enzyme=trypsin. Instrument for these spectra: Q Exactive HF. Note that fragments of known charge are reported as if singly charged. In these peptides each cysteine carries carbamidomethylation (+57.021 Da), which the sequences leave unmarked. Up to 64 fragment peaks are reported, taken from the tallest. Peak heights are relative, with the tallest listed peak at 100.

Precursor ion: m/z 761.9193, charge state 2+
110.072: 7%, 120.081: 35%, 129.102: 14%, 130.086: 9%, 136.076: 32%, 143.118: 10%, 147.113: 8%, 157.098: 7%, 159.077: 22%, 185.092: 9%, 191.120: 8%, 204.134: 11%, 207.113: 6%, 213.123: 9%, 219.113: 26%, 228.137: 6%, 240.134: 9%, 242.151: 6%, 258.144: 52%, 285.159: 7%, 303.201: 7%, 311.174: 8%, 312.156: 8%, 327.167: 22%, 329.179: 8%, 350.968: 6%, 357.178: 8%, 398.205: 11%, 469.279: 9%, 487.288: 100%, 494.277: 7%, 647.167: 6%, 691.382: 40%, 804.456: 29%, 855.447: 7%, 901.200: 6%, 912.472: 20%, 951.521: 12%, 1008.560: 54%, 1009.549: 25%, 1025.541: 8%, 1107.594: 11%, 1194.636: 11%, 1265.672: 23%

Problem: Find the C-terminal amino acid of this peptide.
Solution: K = lysine.

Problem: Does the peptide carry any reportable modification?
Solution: No.

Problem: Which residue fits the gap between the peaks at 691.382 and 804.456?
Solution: The gap equals 113.074 and corresponds to leucine or isoleucine (L/I), which has a residue mass of 113.084.

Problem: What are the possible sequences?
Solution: TGVASVGFIGFPSVGK
Confidence: 99%
Runners-up: none close

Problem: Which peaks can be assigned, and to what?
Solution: 147.113 = y1 +K; 204.134 = y2 +G; 303.201 = y3 +V; 487.288 = y5 +PS; 691.382 = y7 +GF; 804.456 = y8 +I; 951.521 = y9 +F; 1008.560 = y10 +G; 1194.636 = y12 +SV; 1265.672 = y13 +A; 159.077 = b2 +TG; 258.144 = b3 +V; 329.179 = b4 +A; 129.102 = y1-H2O; 130.086 = y1-NH3; 469.279 = y5-H2O; 240.134 = b3-H2O; 311.174 = b4-H2O; 398.205 = b5-H2O; 157.098 = internal-GV; 185.092 = internal-PS; 120.081 = immonium F

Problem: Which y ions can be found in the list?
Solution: y1, y2, y3, y5, y7, y8, y9, y10, y12 and y13.

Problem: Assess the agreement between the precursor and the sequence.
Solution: The calculated m/z equals 761.9168; accordingly, the error equals +3.2 ppm.